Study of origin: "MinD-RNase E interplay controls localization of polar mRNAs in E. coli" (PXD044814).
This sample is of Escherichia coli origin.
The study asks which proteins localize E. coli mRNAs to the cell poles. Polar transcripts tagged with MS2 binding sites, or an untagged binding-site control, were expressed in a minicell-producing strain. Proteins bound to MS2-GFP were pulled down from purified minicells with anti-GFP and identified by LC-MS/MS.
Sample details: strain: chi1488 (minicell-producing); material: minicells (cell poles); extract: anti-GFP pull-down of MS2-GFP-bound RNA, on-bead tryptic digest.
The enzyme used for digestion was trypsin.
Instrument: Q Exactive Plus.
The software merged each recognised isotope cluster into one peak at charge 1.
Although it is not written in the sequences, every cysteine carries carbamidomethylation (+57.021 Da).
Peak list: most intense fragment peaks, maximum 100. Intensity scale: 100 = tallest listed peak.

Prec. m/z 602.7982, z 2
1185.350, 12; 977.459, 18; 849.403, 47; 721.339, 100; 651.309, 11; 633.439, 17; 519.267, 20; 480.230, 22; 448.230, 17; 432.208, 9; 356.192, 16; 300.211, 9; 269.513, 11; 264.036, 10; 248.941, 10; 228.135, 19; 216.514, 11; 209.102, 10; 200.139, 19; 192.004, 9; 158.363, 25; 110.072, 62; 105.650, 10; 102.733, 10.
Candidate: INQQAMAWSR
Confidence: very strong, 99%
Also possible: none close
Mods: none
Precursor error: -0.0 ppm
Bonds covered: 5 of 9
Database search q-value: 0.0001
Organism: Escherichia coli
Observed mass: 1203.582 Da
Residues the ladder does not order: I1-N2, A5-M6, W8-R10
Annotated peaks: y6 (721.34); y7 (849.40); y8-H2O^2 (480.23); y4 (519.27); a2 (200.14); b2 (228.14); y8 (977.46); y3 (448.23); b3 (356.19)